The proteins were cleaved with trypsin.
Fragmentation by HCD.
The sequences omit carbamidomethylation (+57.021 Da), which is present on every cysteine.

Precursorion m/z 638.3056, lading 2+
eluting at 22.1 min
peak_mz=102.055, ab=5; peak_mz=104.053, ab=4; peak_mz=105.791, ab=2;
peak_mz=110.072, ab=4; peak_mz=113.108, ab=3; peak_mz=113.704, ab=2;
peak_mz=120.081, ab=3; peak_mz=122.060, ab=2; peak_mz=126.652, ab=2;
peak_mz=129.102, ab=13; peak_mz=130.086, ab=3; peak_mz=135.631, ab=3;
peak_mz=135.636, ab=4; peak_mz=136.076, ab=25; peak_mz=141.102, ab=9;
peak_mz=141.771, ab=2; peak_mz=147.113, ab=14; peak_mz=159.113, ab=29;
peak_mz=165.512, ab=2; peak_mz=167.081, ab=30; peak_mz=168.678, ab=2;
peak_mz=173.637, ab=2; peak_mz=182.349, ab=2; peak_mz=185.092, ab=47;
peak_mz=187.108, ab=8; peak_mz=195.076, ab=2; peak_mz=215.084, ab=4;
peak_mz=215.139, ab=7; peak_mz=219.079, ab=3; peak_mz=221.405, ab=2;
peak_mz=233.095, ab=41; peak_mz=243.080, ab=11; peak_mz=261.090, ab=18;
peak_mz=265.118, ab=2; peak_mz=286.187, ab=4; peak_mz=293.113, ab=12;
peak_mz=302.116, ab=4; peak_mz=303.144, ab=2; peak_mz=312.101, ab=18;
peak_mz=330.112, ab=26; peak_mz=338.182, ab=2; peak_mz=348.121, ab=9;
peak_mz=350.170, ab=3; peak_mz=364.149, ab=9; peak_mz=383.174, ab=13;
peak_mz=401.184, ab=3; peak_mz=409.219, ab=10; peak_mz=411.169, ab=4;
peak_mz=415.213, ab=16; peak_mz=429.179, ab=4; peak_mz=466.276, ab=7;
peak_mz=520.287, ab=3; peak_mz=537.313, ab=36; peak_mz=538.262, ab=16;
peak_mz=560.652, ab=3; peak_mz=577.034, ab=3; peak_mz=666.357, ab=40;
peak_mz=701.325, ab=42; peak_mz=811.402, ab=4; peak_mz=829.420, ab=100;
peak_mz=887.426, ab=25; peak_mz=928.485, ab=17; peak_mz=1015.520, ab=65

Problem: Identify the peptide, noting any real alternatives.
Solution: EMSVYEAYRK 99%

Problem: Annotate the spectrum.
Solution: a1 = 102.055, imm M = 104.053, y1-H2O = 129.102, y1-NH3 = 130.086, imm Y = 136.076, y1 = 147.113, internal-SV-CO = 159.113, internal-SV = 187.108, internal-MS = 219.079, a2 = 233.095, b2-H2O = 243.080, b2 = 261.090, internal-YE-CO = 265.118, y2-NH3 = 286.187, internal-YE = 293.113, b3-H2O = 330.112, b3 = 348.121, internal-SVY = 350.170, internal-YEA = 364.149, y6++ = 415.213, b4-H2O = 429.179, y3 = 466.276, y4-NH3 = 520.287, y4 = 537.313, y5 = 666.357, y6-H2O = 811.402, y6 = 829.420, y7 = 928.485, y8 = 1015.520